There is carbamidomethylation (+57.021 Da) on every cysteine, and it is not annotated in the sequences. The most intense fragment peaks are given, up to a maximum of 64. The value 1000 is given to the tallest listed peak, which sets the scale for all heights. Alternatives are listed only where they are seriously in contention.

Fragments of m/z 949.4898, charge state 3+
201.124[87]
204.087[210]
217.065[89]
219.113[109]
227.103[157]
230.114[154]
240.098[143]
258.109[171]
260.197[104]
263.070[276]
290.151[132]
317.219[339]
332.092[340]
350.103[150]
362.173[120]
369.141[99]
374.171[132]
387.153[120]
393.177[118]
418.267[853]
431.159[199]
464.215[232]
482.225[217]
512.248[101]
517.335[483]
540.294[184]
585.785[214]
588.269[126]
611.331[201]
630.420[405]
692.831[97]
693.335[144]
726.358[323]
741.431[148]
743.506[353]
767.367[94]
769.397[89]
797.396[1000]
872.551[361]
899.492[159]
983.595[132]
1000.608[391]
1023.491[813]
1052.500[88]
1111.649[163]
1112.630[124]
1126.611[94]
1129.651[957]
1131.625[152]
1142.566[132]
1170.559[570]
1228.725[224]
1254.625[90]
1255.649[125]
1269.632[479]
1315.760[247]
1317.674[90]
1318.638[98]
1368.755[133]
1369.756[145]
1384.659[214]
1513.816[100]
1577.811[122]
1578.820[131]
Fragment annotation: 260.197 is y2; 317.219 is y3; 418.267 is y4; 517.335 is y5; 630.420 is y6; 743.506 is y7; 872.551 is y8; 1000.608 is y9; 1129.651 is y10; 1228.725 is y11; 1315.760 is y12; 1577.811 is y14; 219.113 is b2; 290.151 is b3; 540.294 is b5; 611.331 is b6; 726.358 is b7; 797.396 is b8; 1023.491 is b10; 512.248 is b10++; 1170.559 is b11; 585.785 is b11++; 1269.632 is b12; 1384.659 is b13; 692.831 is b13++; 201.124 is y4-NH3++; 1112.630 is y10-NH3; 1513.816 is y14-CH4SO; 769.397 is a8; 1142.566 is a11; 227.103 is int PE; 230.114 is int EQ-CO; 240.098 is int EQ-H2O; 258.109 is int EQ; 263.070 is int DM[Oxidation]; 332.092 is int DM[Oxidation]S-H2O; 350.103 is int DM[Oxidation]S; 362.173 is int FVD; 369.141 is int EQE-H2O; 374.171 is int PEF; 387.153 is int EQE; 588.269 is int PEFVD; 693.335 is b13++ iso1; 1578.820 is y14 iso1
Best candidate: FAAIHADAPEFVDM[Oxidation]SVEQEILVTGIK 0.99
Molecular formula: C128H200N30O41S
Matched intensity: 81%
Backbone bonds with an ion: 21 of 25
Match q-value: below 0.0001
Protein match: ATP synthase subunit beta (A0A1P9FG40)
Protein positions: 160-185
Neutral mass: 2845.448 Da
Order not fixed by the main ion series: F1-A2, I4-H5, P9-E10, I25-K26

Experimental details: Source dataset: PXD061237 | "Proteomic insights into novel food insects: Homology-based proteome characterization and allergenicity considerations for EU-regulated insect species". The enzyme used for digestion was trypsin. The data come from Q Exactive HF.